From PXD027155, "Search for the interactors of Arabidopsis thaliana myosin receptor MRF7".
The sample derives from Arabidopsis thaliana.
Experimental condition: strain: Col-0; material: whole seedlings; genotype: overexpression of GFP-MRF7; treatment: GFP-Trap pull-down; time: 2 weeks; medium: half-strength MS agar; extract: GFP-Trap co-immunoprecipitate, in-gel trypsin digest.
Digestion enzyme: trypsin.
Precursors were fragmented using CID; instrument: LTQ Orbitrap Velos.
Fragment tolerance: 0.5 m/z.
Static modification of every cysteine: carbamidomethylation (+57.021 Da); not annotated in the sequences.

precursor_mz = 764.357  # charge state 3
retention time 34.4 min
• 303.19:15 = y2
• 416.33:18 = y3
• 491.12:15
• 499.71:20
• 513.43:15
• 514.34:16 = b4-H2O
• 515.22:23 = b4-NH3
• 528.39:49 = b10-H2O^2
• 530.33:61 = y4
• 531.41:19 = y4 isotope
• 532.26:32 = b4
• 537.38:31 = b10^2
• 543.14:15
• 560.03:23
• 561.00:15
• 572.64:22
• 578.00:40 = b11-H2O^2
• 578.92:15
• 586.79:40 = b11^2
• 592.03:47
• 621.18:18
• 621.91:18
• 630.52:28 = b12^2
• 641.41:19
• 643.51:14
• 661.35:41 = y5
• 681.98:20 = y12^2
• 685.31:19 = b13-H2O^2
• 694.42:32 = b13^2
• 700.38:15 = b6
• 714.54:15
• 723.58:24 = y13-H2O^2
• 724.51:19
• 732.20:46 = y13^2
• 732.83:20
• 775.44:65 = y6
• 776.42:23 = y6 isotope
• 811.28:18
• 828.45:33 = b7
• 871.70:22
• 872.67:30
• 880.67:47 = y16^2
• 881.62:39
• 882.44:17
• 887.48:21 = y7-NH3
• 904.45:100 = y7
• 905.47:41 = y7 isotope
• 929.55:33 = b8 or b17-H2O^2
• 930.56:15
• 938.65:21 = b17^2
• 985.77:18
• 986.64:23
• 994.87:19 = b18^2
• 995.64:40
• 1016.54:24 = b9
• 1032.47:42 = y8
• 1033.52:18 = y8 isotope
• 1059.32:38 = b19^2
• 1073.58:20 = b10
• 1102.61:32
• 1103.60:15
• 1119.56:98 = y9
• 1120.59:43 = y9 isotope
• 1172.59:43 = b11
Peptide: CNKEPAQTSGVSQENMNLQR
Confidence in the match: 0.99
Chemical formula: C90H151N31O35S2
Intensity explained: 69%
Cleavages seen: 15 of 19
Neutral mass: 2290.049 Da